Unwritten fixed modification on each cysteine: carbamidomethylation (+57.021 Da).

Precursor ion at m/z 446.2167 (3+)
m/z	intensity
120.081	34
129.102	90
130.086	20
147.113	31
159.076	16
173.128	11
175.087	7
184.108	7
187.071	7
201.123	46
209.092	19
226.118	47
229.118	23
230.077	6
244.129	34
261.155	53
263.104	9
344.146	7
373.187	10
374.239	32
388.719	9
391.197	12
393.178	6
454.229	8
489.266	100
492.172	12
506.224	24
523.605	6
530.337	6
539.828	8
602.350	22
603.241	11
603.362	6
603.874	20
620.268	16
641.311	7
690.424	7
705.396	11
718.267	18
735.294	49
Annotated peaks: 147.113 is y1, 261.155 is y2, 374.239 is y3, 489.266 is y4, 602.350 is y5, 244.129 is b2, 391.197 is b3, 506.224 is b4, 620.268 is b5, 735.294 is b6, 129.102 is y1-H2O, 130.086 is y1-NH3, 226.118 is b2-H2O, 373.187 is b3-H2O, 603.241 is b5-NH3, 718.267 is b6-NH3, 201.123 is internal DL-CO, 229.118 is internal DL, 230.077 is internal DN, 263.104 is internal FD, 344.146 is internal DLD, 492.172 is internal FDND, 120.081 is F immonium
Potential peptides:
#1 DKFDNDLDLNK, 0.99
Calculated mass: 1335.6307 Da
Precursor error: -1.8 ppm
Share of listed intensity explained: 82%
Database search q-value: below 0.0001
Source protein: Reticulocalbin-3 (LOC113501104, A0A7E5WB83)
Organism: Trichoplusia ni
Precursor neutral mass: 1335.628 Da
Order not shown by the fragments: D1-K2

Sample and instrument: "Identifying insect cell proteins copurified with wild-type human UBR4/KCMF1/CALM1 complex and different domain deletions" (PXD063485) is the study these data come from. Taxon: Trichoplusia ni. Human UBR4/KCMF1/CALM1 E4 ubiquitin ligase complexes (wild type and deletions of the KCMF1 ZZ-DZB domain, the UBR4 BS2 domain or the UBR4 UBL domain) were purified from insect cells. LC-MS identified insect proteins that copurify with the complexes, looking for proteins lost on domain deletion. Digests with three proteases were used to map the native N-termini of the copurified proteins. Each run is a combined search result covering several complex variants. Experimental condition: strain: High Five cells; material: purified recombinant human UBR4/KCMF1/CALM1 complex with copurified insect proteins; extract: HisTrap affinity and size-exclusion purification. The proteins had been digested by trypsin. Instrument: Orbitrap Exploris 480, HCD.